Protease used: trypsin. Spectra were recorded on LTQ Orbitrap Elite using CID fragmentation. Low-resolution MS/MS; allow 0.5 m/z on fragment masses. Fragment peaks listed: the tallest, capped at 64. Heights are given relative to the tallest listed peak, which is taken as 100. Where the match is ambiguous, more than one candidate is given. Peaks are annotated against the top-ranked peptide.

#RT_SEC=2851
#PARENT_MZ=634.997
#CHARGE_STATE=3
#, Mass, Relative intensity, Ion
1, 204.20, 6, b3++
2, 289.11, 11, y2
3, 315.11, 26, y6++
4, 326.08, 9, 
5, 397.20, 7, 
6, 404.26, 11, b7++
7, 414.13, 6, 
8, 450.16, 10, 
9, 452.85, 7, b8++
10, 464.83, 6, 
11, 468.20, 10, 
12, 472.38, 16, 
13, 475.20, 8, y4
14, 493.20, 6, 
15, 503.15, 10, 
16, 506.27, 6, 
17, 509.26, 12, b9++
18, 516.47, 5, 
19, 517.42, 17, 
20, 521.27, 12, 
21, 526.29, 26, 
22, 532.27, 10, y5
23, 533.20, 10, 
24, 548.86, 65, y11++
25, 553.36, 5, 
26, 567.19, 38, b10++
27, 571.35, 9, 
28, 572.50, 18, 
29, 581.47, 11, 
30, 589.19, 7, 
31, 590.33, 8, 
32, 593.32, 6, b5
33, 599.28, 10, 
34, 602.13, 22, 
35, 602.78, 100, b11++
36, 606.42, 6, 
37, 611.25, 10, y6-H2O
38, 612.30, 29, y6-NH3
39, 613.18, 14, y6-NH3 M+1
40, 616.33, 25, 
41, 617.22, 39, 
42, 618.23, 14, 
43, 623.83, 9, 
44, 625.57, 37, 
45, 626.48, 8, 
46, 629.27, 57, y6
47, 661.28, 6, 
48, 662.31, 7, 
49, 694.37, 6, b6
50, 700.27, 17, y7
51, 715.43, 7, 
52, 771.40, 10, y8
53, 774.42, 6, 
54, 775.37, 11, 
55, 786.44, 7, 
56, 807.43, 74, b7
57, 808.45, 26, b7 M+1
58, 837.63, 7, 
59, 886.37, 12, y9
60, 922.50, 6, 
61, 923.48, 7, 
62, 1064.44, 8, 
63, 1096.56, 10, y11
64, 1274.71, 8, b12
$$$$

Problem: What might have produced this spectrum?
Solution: RIHGETIPLDAAPGGENR
Est. probability: 0.99

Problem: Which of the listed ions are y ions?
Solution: y2, y4, y5, y6, y7, y8, y9 and y11.

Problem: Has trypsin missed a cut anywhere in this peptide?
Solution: 1, located after R1.

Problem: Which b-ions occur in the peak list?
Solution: b3, b5, b6, b7, b8, b9, b10, b11 and b12.

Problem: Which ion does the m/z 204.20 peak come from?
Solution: That's b3++ at m/z 204.20, in other words the first 3 residues (RIH), charge 2+.